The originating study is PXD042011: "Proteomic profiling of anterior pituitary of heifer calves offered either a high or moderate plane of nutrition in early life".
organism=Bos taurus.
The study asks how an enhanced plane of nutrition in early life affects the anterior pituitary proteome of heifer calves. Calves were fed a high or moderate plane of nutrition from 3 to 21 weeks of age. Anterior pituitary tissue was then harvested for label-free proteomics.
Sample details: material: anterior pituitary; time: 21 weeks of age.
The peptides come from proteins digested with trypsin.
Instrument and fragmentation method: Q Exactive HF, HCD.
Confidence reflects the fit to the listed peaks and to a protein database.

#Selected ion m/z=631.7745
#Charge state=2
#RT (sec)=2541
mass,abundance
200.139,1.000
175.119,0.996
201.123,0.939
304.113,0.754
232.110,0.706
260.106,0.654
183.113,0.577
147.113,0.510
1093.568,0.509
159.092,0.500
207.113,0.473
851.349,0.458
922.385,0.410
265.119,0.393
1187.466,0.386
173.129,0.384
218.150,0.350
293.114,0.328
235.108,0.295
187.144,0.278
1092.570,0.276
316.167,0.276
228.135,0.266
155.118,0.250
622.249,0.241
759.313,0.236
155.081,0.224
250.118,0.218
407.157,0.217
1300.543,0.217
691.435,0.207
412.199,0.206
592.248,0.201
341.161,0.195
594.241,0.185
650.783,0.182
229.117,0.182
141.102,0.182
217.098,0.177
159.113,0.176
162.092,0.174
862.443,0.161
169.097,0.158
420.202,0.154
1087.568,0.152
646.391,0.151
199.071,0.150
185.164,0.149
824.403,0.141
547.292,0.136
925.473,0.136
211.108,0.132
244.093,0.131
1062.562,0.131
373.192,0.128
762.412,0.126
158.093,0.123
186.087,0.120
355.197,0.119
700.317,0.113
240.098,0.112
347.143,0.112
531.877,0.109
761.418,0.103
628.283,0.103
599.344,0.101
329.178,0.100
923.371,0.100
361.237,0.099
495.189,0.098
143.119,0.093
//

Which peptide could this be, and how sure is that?
1. GPWAC(+57.02)VGDMNR (confidence 99%)

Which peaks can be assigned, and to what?
175.119 y1; 420.202 y3; 592.248 y5; 851.349 y7; 922.385 y8; 155.081 b2; 341.161 b3; 412.199 b4; 158.093 y1-NH3; 159.092 imm. W

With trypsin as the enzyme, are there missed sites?
No.

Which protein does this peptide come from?
Deoxyribonuclease-2-alpha (DNASE2, P56541), residues 307 to 317.

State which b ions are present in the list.
b2, b3 and b4.